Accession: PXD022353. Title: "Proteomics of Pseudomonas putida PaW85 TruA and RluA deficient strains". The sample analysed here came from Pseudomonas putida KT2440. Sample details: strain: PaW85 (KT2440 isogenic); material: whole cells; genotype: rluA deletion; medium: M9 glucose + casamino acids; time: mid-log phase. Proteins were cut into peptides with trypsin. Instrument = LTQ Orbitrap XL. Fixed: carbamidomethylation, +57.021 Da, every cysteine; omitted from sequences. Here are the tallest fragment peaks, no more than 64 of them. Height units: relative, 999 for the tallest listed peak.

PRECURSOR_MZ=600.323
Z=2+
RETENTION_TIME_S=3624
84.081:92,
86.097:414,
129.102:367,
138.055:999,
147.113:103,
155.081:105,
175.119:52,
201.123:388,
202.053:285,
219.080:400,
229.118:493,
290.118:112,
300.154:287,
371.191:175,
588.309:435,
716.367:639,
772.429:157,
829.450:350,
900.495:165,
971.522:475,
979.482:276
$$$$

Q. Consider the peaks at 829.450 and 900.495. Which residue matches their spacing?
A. Difference 71.045, in line with alanine (A) (residue mass 71.037).

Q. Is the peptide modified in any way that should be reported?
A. Yes, report deamidation on Q2.

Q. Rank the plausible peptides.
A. VQ(+0.98)AAIQGEQVR
Confidence: firm
Alternative assignments: none

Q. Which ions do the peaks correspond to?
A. 716.367 [y6], 229.118 [b2], 971.522 [y9], 588.309 [y5], 86.097 [imm. L/I], 201.123 [a2], 829.450 [y7], 300.154 [b3], 371.191 [b4], 900.495 [y8], 175.119 [y1]

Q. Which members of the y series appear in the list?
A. y1, y5, y6, y7, y8 and y9.

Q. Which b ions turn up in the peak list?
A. b2, b3 and b4.

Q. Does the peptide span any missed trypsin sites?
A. It has none.